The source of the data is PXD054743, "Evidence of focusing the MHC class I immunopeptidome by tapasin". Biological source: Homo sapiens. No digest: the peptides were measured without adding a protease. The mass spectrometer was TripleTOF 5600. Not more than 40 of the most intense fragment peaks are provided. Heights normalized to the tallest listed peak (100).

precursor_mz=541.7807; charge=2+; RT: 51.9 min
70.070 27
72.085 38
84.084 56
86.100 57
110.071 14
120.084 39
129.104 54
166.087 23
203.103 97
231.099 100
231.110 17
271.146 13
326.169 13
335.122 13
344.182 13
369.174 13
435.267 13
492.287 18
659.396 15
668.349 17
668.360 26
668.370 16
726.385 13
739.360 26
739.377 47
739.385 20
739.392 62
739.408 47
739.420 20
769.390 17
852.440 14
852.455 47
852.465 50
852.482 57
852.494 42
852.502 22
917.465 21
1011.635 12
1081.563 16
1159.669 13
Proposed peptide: TELAQRFAF
P(correct): 99%
Formula: C50H75N13O14
Monoisotopic mass: 1081.5556 Da
Precursor error: -8.1 ppm
Backbone bonds with an ion: 4 of 8
Source protein: Neurofibromin (NF1, P21359)
Residues: 2230-2238
Taxon: Homo sapiens
Neutral mass: 1081.547 Da
Residues whose order the peaks leave open: T1-E2, Q5-A8
Fragment annotation:
m/z 166.087: y1
m/z 203.103: a2
m/z 231.099: b2
m/z 326.169: b3-H2O
m/z 344.182: b3
m/z 668.349: y5
m/z 739.392: y6
m/z 852.465: y7
m/z 917.465: b8